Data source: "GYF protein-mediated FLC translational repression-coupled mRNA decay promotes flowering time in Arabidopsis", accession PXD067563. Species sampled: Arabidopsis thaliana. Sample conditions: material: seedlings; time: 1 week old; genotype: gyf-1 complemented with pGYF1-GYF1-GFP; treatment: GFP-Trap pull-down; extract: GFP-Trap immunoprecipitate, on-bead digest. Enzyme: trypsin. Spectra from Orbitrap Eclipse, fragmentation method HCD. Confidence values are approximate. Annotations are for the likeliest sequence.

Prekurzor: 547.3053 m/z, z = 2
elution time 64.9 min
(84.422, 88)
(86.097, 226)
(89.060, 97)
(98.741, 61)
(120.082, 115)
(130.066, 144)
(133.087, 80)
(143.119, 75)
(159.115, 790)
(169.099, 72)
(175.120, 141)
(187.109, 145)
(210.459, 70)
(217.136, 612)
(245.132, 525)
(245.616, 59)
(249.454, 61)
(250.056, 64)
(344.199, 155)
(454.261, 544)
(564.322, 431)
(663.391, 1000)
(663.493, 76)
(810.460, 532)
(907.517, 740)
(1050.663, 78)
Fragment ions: y5 (663.39) | a2 (159.12) | y7 (907.52) | internal-PF-CO (217.14) | y7^2+ (454.26) | y6 (810.46) | internal-PF (245.13) | y4 (564.32) | imm(L/I) (86.10) | internal-VPF (344.20) | b2 (187.11) | y1 (175.12) | imm(F) (120.08) | b2-H2O (169.10)
Best match: SVPFVFLER [firm, 99%]
Calculated mass: 1092.5968 Da
Cleavages seen: 5 of 8
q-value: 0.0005
Protein match: Vesicle-associated membrane protein 727 (VAMP727, Q9M376)
Protein positions: 76-84
Neutral mass: 1092.596 Da